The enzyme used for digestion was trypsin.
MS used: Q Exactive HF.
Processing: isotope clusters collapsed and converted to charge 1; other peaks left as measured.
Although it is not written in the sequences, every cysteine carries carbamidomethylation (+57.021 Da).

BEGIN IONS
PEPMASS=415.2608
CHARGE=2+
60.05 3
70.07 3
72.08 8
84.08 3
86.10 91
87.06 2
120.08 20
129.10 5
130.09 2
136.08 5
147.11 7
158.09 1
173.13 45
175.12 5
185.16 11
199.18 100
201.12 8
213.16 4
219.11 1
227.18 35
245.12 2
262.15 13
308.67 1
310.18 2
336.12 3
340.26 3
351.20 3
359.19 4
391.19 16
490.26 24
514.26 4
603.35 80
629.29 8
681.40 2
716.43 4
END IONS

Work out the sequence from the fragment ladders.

The precursor at m/z 415.2608 with charge 2+ has a neutral mass of 828.507 Da.

y ladder as read from the C-terminus, with water plus a proton (19.018) as the base:
y1 175.12: +156.10 = R
y2 262.15: +87.03 = S
y3 391.19: +129.04 = E
y4 490.26: +99.07 = V
y5 603.35: +113.09 = L/I
y6 716.43: +113.08 = L/I
MH+ minus the last y ion: 113.08 = L/I

b ions: N-terminus first, starting mass one proton (1.007):
b2 227.18: +226.17 = a mass that would fit L/I + L/I
b3 340.26: +113.08 = L/I

Result: LILVESR, 828.507 Da (calculated). Caveat: nothing in these steps tells L from I.

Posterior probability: 99%
Peak annotations:
60.05: Imm-S
72.08: Imm-V
86.10: Imm-L/I
158.09: y1-NH3
175.12: y1
185.16: int(LV-CO)
199.18: a2
213.16: int(LV)
227.18: b2
245.12: y2-NH3
262.15: y2
340.26: b3
391.19: y3
490.26: y4
603.35: y5
716.43: y6